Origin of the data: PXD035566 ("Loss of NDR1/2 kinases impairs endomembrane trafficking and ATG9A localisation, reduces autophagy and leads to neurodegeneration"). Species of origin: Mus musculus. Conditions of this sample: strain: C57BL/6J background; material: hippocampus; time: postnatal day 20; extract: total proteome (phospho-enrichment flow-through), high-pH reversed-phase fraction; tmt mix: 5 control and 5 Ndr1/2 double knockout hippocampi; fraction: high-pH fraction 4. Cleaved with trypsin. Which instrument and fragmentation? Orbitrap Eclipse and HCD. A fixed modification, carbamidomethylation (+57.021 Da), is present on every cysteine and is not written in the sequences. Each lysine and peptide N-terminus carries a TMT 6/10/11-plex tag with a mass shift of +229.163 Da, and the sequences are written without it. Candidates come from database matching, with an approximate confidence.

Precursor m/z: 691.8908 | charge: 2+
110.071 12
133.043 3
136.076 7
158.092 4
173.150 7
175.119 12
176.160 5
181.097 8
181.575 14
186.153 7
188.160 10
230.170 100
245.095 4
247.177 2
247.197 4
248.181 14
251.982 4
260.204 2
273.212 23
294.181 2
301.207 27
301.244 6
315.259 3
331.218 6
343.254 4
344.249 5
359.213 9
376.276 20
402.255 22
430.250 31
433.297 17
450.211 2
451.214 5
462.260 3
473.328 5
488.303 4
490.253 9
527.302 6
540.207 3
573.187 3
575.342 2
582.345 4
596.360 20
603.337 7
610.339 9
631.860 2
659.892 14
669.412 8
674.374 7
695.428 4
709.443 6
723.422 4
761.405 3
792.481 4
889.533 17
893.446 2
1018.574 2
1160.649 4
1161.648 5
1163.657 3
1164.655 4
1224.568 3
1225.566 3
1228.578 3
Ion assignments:
376.276 → y1 +K
433.297 → y2 +G
596.360 → y3 +Y
709.443 → y4 +I
301.207 → b1 +A
430.250 → b2 +E
527.302 → b3 +P
792.481 → y5-CH4SO
889.533 → y6-CH4SO
1018.574 → y7-CH4SO
610.339 → b4-CH4SO
723.422 → b5-CH4SO
273.212 → a1
402.255 → a2
659.892 → p-CH4SO++
136.076 → Y immonium
230.170 → intact tag
Rank 1: AEPM(+15.99)IYGK
Chance of being right: 99%
Modifications: oxidation on M4; Molecular formula: C57[13C]8H105N11[15N]2O17S; Explained intensity: 57%; Protein match: G protein-regulated inducer of neurite outgrowth 1 (Gprin1, Q3UNH4); Location: 138-145; Observed mass: 1381.767 Da
Likely also present: EMLASCSSLR/2 at m/z 691.85, with y1 175.119, b2 490.253, b3 603.337, b4 674.374, b5 761.405, y8 893.446